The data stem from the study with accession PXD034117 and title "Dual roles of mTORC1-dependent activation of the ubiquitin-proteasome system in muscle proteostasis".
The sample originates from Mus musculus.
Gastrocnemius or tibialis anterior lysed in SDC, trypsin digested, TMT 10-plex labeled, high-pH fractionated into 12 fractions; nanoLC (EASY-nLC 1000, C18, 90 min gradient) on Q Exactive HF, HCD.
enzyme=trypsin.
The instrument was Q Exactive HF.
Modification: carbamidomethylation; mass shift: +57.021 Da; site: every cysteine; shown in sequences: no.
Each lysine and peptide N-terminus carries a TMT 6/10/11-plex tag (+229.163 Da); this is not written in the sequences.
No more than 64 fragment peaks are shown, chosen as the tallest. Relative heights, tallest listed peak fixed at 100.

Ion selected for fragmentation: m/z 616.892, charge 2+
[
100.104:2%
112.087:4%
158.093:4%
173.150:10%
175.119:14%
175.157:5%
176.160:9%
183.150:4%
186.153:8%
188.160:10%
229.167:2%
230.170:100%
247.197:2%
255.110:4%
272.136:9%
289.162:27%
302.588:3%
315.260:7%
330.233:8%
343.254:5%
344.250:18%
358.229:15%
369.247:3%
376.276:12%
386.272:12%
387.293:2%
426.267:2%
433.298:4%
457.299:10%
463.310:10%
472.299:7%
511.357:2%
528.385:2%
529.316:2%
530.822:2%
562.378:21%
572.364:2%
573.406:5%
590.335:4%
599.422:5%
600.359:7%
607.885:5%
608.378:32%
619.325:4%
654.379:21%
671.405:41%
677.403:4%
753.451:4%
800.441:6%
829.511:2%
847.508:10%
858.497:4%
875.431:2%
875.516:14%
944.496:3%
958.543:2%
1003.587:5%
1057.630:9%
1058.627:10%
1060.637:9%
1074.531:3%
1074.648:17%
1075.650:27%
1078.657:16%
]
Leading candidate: RGLDVSK (fairly high, 85%) / RGIDVSK (very low, 15%)
Chemical formula: C48[13C]8H99N13[15N]2O15
Theoretical neutral mass: 1231.7654 Da
Explained intensity: 44%
Bond coverage: 5 of 6
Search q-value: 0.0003
Residues the ladder does not order: G2-L3
Fragment matches for the first candidate: 230.17 tag ion | 671.41 b4 | 608.38 precursor-NH3++ | 654.38 b4-NH3 | 562.38 y3 | 376.28 y1 | 386.27 b1 | 847.51 y6 | 463.31 y2 | 607.89 precursor-H2O++ | 677.40 y4 | 753.45 b5-NH3 | 112.09 immonium R-NH3 | 528.39 a3 | 426.27 b2-NH3